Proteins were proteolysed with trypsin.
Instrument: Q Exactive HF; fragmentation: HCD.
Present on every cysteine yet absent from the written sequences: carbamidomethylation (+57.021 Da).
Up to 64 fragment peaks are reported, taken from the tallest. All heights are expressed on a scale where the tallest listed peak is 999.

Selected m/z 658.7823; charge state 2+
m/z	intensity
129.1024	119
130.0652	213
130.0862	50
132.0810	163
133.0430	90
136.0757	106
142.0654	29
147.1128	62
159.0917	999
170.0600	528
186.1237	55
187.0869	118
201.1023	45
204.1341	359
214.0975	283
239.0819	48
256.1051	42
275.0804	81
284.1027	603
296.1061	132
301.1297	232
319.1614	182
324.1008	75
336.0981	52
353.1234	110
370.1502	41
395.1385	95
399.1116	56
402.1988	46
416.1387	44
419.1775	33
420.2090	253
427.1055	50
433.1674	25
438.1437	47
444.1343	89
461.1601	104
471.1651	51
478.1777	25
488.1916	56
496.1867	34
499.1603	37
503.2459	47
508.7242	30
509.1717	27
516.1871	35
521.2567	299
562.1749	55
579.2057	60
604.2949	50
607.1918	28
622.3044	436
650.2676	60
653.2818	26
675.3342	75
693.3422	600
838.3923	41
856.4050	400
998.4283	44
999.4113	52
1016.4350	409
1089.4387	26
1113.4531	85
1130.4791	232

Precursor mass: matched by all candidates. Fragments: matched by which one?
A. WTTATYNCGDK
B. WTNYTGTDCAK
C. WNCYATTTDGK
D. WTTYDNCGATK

C

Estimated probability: 99%
Fragment matches: {"imm(W)": 159.0917, "b2-17": 284.1027, "y7": 693.3422, "y6": 622.3044, "y9": 1016.4350, "y8": 856.4050, "y2": 204.1341, "y5": 521.2567, "y4": 420.2090, "b2": 301.1297, "y10": 1130.4791, "y3": 319.1614, "int CY-28": 296.1061, "y1-18": 129.1024, "imm(Y)": 136.0757, "b3": 461.1601, "int CYA": 395.1385, "imm(C(cam))": 133.0430, "b3-17": 444.1343, "y10-17": 1113.4531, "int NC": 275.0804, "int CY": 324.1008, "y7-18": 675.3342, "y1": 147.1128, "precursor-17(2+)": 650.2676, "y2-18": 186.1237, "y9-17": 999.4113, "y6-18": 604.2949, "y1-17": 130.0862, "y5-18": 503.2459, "int NCY": 438.1437, "y4-18": 402.1988, "y9-18": 998.4283, "y8-18": 838.3923, "int CYAT": 496.1867, "int TTTD": 419.1775, "y9(2+)": 508.7242, "b4-17": 607.1918, "a3": 433.1674}